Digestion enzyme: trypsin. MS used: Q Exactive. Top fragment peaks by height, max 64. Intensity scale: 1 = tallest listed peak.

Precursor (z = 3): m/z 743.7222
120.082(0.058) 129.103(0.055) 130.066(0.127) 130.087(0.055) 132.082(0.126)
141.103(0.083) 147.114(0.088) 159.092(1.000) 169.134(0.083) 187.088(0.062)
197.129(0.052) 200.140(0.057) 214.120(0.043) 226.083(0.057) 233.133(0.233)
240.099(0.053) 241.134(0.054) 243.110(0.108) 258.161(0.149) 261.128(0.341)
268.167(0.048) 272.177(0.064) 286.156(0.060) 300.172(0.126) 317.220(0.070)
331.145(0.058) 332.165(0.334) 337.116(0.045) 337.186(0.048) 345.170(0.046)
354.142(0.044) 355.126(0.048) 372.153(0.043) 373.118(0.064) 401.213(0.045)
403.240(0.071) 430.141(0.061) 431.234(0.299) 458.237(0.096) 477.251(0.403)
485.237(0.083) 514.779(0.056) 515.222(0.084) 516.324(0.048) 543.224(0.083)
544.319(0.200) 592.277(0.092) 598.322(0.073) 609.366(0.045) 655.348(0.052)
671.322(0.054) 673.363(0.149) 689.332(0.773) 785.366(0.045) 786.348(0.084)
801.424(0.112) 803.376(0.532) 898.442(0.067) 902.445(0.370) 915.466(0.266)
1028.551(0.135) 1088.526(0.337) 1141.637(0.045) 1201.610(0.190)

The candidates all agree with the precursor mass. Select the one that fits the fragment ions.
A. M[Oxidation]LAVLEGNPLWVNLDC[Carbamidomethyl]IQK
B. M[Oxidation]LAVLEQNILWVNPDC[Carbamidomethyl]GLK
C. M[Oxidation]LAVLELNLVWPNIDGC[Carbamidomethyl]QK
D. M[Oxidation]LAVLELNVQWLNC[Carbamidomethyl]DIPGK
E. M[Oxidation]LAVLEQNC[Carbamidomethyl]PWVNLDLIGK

B (M[Oxidation]LAVLEQNILWVNPDC[Carbamidomethyl]GLK). Series b and y, matched ions: 6 for A, 19 for B, 6 for C, 9 for D and 9 for E.

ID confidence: confident, 99%
Peak assignments: 147.114 -> y1 +K, 317.220 -> y3 +GL, 477.251 -> y4 +C[Carbamidomethyl], 592.277 -> y5 +D, 689.332 -> y6 +P, 345.170 -> y6++, 803.376 -> y7 +N, 902.445 -> y8 +V, 1088.526 -> y9 +W, 1201.610 -> y10 +L, 261.128 -> b2 +M[Oxidation]L, 332.165 -> b3 +A, 431.234 -> b4 +V, 544.319 -> b5 +L, 673.363 -> b6 +E, 801.424 -> b7 +Q, 915.466 -> b8 +N, 1028.551 -> b9 +I, 1141.637 -> b10 +L, 129.103 -> y1-H2O, 130.087 -> y1-NH3, 671.322 -> y6-H2O, 785.366 -> y7-H2O, 786.348 -> y7-NH3, 197.129 -> b2-CH4SO, 268.167 -> b3-CH4SO, 609.366 -> b6-CH4SO, 655.348 -> b6-H2O, 898.442 -> b8-NH3, 233.133 -> a2, 403.240 -> a4, 516.324 -> a5, 214.120 -> VN internal, 243.110 -> QN internal, 258.161 -> WV-CO internal, 272.177 -> LW-CO internal, 286.156 -> WV internal, 300.172 -> LW internal, 331.145 -> C[Carbamidomethyl]GL internal, 354.142 -> EQN-H2O internal, 372.153 -> EQN internal, 373.118 -> PDC[Carbamidomethyl] internal, 430.141 -> PDC[Carbamidomethyl]G internal, 485.237 -> LEQN internal, 543.224 -> PDC[Carbamidomethyl]GL internal, 159.092 -> W immonium